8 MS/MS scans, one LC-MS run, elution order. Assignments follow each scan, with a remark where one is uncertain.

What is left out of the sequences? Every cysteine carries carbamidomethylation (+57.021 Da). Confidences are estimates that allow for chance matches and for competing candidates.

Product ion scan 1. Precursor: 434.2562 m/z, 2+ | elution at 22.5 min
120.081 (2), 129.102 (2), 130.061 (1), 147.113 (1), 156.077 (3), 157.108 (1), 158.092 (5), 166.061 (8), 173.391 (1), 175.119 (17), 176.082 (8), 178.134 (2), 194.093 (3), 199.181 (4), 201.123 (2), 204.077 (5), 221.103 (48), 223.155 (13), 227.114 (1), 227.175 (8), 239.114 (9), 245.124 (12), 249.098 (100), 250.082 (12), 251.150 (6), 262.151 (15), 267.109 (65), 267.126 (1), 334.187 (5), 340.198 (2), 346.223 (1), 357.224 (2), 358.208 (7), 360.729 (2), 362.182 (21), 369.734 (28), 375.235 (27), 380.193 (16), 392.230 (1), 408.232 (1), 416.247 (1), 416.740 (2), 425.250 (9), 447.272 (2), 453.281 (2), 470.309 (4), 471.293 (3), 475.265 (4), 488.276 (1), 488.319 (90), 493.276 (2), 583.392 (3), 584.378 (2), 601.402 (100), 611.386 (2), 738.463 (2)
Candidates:
* EHILLSR (confidence 90%)
Explained peaks: 249.098 = b2-H2O; 601.402 = y5; 488.319 = y4; 267.109 = b2; 369.734 = y6²⁺; 375.235 = y3; 362.182 = b3-H2O; 175.119 = y1; 380.193 = b3; 262.151 = y2; 223.155 = int. HI-CO; 245.124 = y2-NH3; 425.250 = prec-H2O²⁺; 239.114 = a2; 227.175 = int. IL; 358.208 = y3-NH3; 251.150 = int. HI; 158.092 = y1-NH3; 475.265 = b4-H2O; 470.309 = y4-H2O; 199.181 = int. IL-CO; 471.293 = y4-NH3; 583.392 = y5-H2O; 201.123 = int. LS; 584.378 = y5-NH3; 738.463 = y6; 493.276 = b4; 360.729 = y6-H2O²⁺; 357.224 = y3-H2O; 157.108 = y1-H2O

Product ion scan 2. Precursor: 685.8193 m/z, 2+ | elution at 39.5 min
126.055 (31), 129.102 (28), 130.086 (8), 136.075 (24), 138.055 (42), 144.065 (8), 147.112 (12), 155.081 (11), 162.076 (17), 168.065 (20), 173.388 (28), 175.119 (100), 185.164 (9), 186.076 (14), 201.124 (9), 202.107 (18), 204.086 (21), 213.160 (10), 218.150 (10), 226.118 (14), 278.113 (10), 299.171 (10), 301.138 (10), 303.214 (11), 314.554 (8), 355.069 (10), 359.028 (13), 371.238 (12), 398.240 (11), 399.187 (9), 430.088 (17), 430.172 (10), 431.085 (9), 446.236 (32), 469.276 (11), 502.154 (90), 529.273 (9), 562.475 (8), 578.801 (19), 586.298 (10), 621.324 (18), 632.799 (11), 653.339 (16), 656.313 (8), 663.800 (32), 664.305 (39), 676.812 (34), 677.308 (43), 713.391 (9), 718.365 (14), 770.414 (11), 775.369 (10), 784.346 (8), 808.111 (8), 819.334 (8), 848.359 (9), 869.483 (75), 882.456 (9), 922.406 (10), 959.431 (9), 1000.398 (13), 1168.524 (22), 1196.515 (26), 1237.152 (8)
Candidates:
* YNSDVGPSGTPVR plus a sodium ion in place of a proton (+21.982 Da), site not determined (confidence 90%)
Explained peaks: 175.119 = y1; 502.154 = b4; 869.483 = y9; 677.308 = prec-NH3²⁺; 676.812 = prec-H2O²⁺; 1196.515 = b12; 136.075 = imm. Y; 1168.524 = a12; 1000.398 = b10; 371.238 = y3; 770.414 = y8; 278.113 = b2; 713.391 = y7

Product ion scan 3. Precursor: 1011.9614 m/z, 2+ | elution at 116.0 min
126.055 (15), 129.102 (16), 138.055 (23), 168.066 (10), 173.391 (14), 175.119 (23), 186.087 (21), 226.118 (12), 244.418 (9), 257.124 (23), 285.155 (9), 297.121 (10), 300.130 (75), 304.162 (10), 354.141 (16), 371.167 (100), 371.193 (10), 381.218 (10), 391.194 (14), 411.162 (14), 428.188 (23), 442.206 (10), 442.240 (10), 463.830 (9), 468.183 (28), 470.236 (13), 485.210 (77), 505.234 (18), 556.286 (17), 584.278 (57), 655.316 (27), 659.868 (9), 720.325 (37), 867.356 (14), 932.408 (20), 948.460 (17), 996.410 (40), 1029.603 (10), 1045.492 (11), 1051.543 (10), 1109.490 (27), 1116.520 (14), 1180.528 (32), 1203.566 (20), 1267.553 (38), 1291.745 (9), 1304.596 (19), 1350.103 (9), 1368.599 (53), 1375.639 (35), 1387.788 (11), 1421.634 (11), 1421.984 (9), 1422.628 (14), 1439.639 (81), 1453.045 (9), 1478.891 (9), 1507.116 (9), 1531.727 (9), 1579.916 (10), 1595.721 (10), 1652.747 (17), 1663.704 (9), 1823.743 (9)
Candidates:
* [Carbamyl]-AANAGGVATSALEM[Oxidation]SQNSER (confidence 85%)
Explained peaks: 371.167 = b4; 1439.639 = y13; 485.210 = b6; 300.130 = b3; 584.278 = b7; 1368.599 = y12; 996.410 = y8; 1267.553 = y11; 720.325 = y6; 1375.639 = y13-CH4SO; 1180.528 = y10; 468.183 = b6-NH3; 1109.490 = y9; 655.316 = b8; 175.119 = y1; 257.124 = int. ANA; 428.188 = b5; 186.087 = b2; 1203.566 = y11-CH4SO; 932.408 = y8-CH4SO; 505.234 = y4; 556.286 = a7; 1652.747 = y16; 354.141 = b4-NH3; 1422.628 = y13-NH3; 391.194 = y3; 1116.520 = y10-CH4SO; 411.162 = b5-NH3; 867.356 = y7; 1045.492 = y9-CH4SO; 1421.634 = y13-H2O; 304.162 = y2; 1595.721 = y15; 285.155 = int. AGGV; 1531.727 = y15-CH4SO

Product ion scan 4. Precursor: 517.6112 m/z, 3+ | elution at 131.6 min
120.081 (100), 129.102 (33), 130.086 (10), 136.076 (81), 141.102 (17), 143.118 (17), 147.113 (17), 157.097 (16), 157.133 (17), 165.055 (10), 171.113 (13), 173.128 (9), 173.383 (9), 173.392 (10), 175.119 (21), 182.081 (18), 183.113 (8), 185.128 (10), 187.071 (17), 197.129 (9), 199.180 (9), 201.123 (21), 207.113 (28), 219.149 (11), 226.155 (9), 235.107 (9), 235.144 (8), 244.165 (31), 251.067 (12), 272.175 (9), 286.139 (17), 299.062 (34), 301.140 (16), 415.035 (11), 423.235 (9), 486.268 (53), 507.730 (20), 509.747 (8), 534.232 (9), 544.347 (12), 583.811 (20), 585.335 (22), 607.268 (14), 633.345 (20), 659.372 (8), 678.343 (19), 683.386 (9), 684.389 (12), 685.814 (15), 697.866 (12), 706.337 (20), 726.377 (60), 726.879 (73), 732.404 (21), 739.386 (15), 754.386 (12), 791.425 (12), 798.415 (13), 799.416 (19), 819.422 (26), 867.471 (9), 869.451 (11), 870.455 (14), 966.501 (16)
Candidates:
* VGEVAEVIFVGANPK with a sodium ion in place of a proton (+21.982 Da) (unlocalised) (confidence 90%)
Explained peaks: 120.081 = imm. F; 726.879 = y14²⁺ 13C; 726.377 = y14²⁺; 486.268 = y5; 129.102 = a2; 244.165 = y2; 819.422 = b8; 585.335 = y6; 732.404 = y7; 706.337 = b7; 633.345 = y12²⁺; 583.811 = y11²⁺; 678.343 = a7; 147.113 = y1; 143.118 = int. VA-CO; 187.071 = int. GE; 286.139 = b3; 157.097 = b2; 607.268 = b6; 171.113 = int. VA; 697.866 = y13²⁺; 791.425 = a8; 130.086 = y1-NH3; 226.155 = y2-H2O

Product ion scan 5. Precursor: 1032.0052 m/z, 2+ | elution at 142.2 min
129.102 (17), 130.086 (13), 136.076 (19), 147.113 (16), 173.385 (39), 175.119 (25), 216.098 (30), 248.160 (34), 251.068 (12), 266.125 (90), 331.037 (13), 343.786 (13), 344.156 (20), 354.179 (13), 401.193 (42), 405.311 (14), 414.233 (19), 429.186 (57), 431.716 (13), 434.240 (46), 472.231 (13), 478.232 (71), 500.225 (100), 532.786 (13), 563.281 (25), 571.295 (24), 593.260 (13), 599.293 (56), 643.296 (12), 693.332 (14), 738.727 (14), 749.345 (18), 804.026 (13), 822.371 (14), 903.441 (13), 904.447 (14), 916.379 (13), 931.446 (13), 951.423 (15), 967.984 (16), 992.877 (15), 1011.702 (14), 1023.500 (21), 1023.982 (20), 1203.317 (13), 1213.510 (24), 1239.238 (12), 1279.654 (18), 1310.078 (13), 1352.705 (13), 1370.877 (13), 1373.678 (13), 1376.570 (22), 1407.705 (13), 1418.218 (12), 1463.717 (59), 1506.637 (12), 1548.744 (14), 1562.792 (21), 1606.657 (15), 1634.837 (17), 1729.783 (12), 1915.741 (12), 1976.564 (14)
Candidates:
* AGHYAVGQFNINNLEWTK selected as M+1 (confidence 85%)
Explained peaks: 500.225 = b5; 266.125 = b3; 1463.717 = y12; 429.186 = b4; 599.293 = b6; 434.240 = y3; 401.193 = a4; 248.160 = y2; 563.281 = y4; 571.295 = a6; 1562.792 = y13; 136.076 = imm. Y; 129.102 = y1-H2O; 147.113 = y1; 904.447 = y7; 931.446 = b9; 472.231 = a5; 130.086 = y1-NH3; 903.441 = a9

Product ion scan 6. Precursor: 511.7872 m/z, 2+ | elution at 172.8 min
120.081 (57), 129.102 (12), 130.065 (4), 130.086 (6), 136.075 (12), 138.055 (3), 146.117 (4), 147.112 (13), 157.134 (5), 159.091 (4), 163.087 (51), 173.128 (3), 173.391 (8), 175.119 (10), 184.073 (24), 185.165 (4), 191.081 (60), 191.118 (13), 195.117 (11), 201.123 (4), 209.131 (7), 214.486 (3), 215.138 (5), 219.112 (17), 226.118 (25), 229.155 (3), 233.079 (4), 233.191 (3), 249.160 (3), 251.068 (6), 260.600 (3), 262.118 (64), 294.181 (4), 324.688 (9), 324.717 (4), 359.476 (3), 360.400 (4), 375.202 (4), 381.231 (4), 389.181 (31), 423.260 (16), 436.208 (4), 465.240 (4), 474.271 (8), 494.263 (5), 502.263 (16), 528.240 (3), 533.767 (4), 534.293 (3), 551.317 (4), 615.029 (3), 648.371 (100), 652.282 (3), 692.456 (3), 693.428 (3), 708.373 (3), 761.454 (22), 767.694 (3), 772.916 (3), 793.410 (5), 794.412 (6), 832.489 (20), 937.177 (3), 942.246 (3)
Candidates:
* [Carbamyl]-FALPQYLK (confidence 85%)
Explained peaks: 648.371 = y5; 262.118 = b2; 191.081 = b1; 120.081 = imm. F; 163.087 = a1; 389.181 = int. PQY; 226.118 = int. PQ; 761.454 = y6; 832.489 = y7; 423.260 = y3; 502.263 = int. LPQY; 147.112 = y1; 136.075 = imm. Y; 129.102 = y1-H2O; 324.688 = y5²⁺; 130.086 = y1-NH3; 381.231 = y6²⁺; 375.202 = b3; 551.317 = y4; 534.293 = y4-NH3

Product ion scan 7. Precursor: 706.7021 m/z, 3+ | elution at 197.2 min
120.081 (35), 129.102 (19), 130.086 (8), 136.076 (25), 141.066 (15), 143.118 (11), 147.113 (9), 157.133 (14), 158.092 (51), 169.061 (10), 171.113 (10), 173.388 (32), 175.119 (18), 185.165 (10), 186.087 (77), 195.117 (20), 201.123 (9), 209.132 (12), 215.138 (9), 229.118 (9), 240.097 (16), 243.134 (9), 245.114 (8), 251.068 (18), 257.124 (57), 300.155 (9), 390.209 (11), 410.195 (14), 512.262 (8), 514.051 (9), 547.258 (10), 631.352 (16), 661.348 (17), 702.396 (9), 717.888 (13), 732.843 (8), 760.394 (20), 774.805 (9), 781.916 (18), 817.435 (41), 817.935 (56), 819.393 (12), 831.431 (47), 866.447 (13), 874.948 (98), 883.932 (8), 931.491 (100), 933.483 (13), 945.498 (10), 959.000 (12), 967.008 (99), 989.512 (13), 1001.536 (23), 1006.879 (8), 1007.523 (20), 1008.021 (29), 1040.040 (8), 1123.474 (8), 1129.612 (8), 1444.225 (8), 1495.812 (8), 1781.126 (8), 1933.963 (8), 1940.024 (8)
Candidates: unidentified

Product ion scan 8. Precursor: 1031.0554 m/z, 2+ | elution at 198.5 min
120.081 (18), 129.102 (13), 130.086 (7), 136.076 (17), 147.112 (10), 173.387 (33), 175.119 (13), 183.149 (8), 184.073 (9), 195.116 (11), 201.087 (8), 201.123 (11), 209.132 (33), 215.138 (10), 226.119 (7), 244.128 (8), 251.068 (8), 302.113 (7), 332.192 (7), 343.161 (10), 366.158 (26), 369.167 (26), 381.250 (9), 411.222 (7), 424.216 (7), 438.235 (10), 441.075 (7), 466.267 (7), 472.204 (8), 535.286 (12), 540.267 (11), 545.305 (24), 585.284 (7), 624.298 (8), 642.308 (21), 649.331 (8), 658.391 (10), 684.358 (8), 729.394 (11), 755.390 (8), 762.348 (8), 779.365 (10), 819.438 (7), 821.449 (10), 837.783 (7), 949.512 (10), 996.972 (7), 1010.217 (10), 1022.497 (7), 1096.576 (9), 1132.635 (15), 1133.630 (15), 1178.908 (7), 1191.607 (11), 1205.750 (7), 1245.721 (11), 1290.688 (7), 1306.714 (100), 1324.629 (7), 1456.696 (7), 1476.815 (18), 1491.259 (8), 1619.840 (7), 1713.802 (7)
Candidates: unassigned

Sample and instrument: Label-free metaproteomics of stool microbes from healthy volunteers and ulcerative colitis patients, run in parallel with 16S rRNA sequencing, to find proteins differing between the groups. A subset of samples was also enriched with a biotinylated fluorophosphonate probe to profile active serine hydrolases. The protein sample was treated with trypsin for digestion. Spectra were acquired by HCD fragmentation; the instrument was Orbitrap Fusion.